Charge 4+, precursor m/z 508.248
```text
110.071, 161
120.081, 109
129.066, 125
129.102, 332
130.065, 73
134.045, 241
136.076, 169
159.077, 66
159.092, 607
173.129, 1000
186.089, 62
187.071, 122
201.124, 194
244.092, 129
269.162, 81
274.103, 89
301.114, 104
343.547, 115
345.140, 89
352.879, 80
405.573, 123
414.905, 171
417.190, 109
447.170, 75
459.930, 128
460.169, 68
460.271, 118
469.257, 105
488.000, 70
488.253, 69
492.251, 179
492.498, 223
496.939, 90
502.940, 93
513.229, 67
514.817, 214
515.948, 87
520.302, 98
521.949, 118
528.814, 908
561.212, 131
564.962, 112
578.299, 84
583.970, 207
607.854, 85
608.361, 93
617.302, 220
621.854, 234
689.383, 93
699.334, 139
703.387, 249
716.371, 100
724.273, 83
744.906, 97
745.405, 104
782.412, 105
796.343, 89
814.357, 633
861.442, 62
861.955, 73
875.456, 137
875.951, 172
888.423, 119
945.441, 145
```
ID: FRRKAFLHWYTGEGM[Oxidation]D
Probability correct: 0.99
Modified residues: oxidation on M15
Calculated monoisotopic mass: 2028.9629 Da
Matched intensity: 50%
Bond coverage: 8 of 15
Measured neutral mass: 2028.963 Da
Order not shown by the fragments: F1-H8
Explained peaks: 134.045 y(1); 528.814 b(8)²⁺; 352.879 b(8)³⁺; 621.854 b(9)²⁺; 414.905 b(9)³⁺; 703.387 b(10)²⁺; 469.257 b(10)³⁺; 502.940 b(11)³⁺; 782.412 b(12)²⁺; 521.949 b(12)³⁺; 564.962 b(13)³⁺; 875.456 b(14)²⁺; 583.970 b(14)³⁺; 274.103 y(3)-CH4SO; 460.169 y(5)-CH4SO; 561.212 y(6)-CH4SO; 724.273 y(7)-CH4SO; 520.302 b(8)-NH3²⁺; 744.906 b(11)-H2O²⁺; 492.251 p-CH4SO⁴⁺; 244.092 internal-GEG; 345.140 internal-TGEG; 110.071 imm(H); 120.081 imm(F); 136.076 imm(Y); 159.092 imm(W); 492.498 p-CH4SO⁴⁺ M+1; 745.405 b(11)-H2O²⁺ M+1; 875.951 b(14)²⁺ M+1

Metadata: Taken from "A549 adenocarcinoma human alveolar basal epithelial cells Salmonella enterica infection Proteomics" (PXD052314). Organisms in this study: Escherichia coli and Homo sapiens. Conditions of this sample: strain: A549; material: cells. Which protease was used? None; the peptides were measured undigested. Spectra were recorded on Orbitrap Exploris 480 using HCD fragmentation.